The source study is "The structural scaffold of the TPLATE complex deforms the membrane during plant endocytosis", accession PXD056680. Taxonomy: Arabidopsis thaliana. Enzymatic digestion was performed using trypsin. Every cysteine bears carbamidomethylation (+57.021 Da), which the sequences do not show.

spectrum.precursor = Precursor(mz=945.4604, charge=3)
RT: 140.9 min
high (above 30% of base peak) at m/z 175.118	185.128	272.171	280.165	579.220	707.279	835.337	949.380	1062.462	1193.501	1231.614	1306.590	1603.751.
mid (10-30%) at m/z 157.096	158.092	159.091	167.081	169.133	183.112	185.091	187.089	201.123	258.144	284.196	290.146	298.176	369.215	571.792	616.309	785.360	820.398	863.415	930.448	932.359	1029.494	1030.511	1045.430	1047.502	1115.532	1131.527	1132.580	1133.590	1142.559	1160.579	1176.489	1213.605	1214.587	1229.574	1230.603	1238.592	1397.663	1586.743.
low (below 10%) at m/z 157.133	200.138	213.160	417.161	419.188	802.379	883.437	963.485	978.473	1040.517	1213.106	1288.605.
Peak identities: 157.096 -> internal PS-CO | 157.133 -> a2 | 158.092 -> y1-NH3 | 167.081 -> internal PS-H2O | 175.118 -> y1 | 183.112 -> internal SL-H2O | 185.091 -> internal PS | 185.128 -> b2 | 201.123 -> internal SL | 280.165 -> internal PSL-H2O | 284.196 -> b3 | 290.146 -> y2 | 298.176 -> internal PSL | 369.215 -> internal PSLA | 417.161 -> internal N(deam)SVD | 419.188 -> y3 | 579.220 -> y4 | 707.279 -> y5 | 802.379 -> y13²⁺ | 835.337 -> y6 | 863.415 -> b8 | 932.359 -> y7-NH3 | 949.380 -> y7 | 1029.494 -> b10-H2O | 1045.430 -> y8-NH3 | 1047.502 -> b10 | 1062.462 -> y8 | 1132.580 -> a11 | 1133.590 -> a11 13C | 1142.559 -> b11-H2O | 1160.579 -> b11 | 1176.489 -> y9-NH3 | 1193.501 -> y9 | 1213.605 -> b12-H2O | 1214.587 -> b12-NH3 | 1231.614 -> b12 | 1306.590 -> y10 | 1586.743 -> y13-NH3 | 1603.751 -> y13
First choice: LAVYN(deam)SVDPSLAPSLLMLNQQCEDR (95%)
Elemental formula: C121H196N32O42S2 | Calculated mass: 2833.3626 Da | Error: -1.1 ppm | Cleavages seen: 16 of 24